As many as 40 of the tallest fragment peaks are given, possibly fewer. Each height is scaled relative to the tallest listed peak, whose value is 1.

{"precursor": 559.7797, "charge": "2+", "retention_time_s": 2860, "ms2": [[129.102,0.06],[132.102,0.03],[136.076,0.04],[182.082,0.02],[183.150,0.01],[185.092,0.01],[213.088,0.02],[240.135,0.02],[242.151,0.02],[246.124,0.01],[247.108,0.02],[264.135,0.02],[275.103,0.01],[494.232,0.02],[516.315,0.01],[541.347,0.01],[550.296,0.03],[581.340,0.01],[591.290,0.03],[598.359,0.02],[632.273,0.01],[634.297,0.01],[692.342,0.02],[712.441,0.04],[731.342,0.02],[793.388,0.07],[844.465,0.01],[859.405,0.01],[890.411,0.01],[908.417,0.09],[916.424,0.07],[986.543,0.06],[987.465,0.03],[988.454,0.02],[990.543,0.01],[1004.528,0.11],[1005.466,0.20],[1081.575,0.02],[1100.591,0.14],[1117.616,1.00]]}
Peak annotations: y1 +L 132.102, b5 632.273, b6 +V 731.342, b7 +Q 859.405, b8 +G 916.424, b9 +A 987.465, b9++ 494.232, y3-H2O 242.151, b2-H2O 240.135
Leading candidate: KEMQDVQGAL
Match probability: 90%
Could also be: nothing close
Calculated mass: 1117.5438 Da
Mass error: +1.0 ppm
Bonds covered: 5 of 9
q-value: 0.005
From protein: UDP-N-acetylglucosamine--peptide N-acetylglucosaminyltransferase 110 kDa subunit (OGT, O15294)
Residues: 406-415
Residues whose order the peaks leave open: K1-D5

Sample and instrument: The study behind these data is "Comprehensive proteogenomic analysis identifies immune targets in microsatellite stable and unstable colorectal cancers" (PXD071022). The sample derives from Homo sapiens. Recorded for this sample: material: primary tumor tissue (large intestine); clinical group: colorectal adenocarcinoma; extract: HLA class I peptides (W6/32 immunoprecipitation). The experiment did not involve protease digestion of the sample. Measurements were performed with Orbitrap Ascend as the instrument.